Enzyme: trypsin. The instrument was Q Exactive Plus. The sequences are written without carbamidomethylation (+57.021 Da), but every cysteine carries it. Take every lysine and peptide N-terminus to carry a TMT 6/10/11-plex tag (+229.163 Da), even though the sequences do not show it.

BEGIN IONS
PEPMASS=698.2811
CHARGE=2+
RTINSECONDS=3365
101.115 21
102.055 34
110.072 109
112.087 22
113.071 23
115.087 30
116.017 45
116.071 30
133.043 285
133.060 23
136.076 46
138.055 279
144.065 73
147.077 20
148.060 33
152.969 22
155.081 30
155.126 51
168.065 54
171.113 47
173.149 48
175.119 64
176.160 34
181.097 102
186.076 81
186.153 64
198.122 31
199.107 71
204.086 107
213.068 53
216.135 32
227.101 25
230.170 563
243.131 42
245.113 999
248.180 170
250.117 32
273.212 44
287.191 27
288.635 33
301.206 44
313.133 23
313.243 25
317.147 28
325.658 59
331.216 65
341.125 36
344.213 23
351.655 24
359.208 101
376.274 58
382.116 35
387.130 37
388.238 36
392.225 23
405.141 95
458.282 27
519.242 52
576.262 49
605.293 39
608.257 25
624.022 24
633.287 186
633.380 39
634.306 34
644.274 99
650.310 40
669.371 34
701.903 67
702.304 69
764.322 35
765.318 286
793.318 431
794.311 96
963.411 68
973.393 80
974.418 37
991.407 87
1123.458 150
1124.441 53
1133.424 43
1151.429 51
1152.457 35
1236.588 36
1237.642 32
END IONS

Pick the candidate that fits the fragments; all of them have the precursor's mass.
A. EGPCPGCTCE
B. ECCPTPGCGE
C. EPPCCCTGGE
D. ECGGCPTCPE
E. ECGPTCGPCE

Final answer: D, ECGGCPTCPE. Matching the b and y ions to the spectrum gives 2 for A, 4 for B, 2 for C, 10 for D and 6 for E.

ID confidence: 99%
Peak identities: 148.060 y1 | 245.113 y2 | 405.141 y3 | 359.208 b1 | 519.242 b2 | 576.262 b3 | 633.287 b4 | 793.318 b5 | 991.407 b7 | 1151.429 b8 | 227.101 y2-H2O | 387.130 y3-H2O | 973.393 b7-H2O | 1133.424 b8-H2O | 331.216 a1 | 605.293 a4 | 765.318 a5 | 102.055 Imm-E | 133.043 Imm-C(cam) | 230.170 whole tag